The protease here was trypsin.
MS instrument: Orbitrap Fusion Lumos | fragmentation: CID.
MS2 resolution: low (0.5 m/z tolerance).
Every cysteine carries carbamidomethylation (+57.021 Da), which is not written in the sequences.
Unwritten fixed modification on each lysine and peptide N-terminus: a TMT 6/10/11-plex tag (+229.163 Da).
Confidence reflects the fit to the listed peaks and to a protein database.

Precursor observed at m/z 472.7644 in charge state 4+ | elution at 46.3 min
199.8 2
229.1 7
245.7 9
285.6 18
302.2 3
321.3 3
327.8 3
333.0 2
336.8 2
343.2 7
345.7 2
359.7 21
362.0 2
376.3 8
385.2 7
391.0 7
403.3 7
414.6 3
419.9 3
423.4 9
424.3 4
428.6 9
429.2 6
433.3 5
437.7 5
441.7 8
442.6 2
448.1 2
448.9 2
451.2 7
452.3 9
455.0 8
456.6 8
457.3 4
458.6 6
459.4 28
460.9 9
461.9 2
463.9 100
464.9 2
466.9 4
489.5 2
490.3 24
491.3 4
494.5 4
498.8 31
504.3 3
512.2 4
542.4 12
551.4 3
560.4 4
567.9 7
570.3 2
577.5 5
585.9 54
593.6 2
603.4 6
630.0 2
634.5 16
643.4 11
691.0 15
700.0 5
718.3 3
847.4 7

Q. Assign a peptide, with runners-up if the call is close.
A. IM[Oxidation]LDSSNLQHQK [firm, 99%]

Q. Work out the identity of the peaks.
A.
y1: 376.3
y2: 504.3
y5^2+: 441.7
y6^2+: 498.8
y7^2+: 542.4
y8^2+: 585.9
y9^2+: 643.4
y10^2+: 700.0
b1: 343.2
b2: 490.3
b2^2+: 245.7
b3: 603.4
b4: 718.3
b4^2+: 359.7
y9-H2O^2+: 634.5
y10-H2O^2+: 691.0
b2 isotope: 491.3

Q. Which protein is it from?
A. Exosome complex exonuclease RRP44 (DIS3, Q9Y2L1), residues 911 to 922.